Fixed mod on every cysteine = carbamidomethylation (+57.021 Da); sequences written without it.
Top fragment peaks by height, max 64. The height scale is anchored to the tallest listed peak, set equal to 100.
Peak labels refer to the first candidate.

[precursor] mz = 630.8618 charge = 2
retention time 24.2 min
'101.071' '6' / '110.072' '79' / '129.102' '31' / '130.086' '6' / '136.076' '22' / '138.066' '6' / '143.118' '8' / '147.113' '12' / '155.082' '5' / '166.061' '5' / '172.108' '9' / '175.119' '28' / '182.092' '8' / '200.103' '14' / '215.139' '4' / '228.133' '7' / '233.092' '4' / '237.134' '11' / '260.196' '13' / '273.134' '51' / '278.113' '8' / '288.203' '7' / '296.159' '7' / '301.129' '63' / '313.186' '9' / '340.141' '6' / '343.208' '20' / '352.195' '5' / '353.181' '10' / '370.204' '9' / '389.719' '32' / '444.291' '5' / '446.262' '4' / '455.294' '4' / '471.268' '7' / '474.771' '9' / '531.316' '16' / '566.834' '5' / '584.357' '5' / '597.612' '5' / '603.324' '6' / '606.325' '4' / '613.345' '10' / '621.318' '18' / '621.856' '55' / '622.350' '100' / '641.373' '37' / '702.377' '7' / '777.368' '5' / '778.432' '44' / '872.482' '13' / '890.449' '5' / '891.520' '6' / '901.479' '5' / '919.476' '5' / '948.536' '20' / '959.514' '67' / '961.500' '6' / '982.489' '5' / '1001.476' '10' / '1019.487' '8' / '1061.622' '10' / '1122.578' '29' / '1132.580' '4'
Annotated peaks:
622.350	prec-NH3++
110.072	H immonium
621.856	prec-H2O++
778.432	y7+
641.373	y6+
389.719	y7++
175.119	y1+
948.536	y9+
343.208	y3+
531.316	y10++
200.103	b2+
353.181	b4-NH3+
1061.622	y10+
172.108	a2+
313.186	b3+
370.204	b4+
474.771	y9++
182.092	b2-H2O+
296.159	b3-NH3+
471.268	y4+
603.324	b6-NH3+
891.520	y8+
101.071	a1+
352.195	b4-H2O+
584.357	y5+
566.834	y11++
901.479	b9-NH3+
446.262	y8++
Best candidate: QALGIHGLQPAR (confidence 99%)
Modified residues: none; Elemental formula: C55H93N19O15; Calculated monoisotopic mass: 1259.7099 Da; Intensity explained: 54%; Protein's organism: Psylliodes chrysocephalus

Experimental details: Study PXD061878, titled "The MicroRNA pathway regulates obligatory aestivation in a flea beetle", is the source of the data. The sample under study is from Psylliodes chrysocephalus. Recorded for this sample: material: whole body, adult females (pool of 4). For digestion, trypsin was used. Note that the data were acquired on Q Exactive with HCD fragmentation.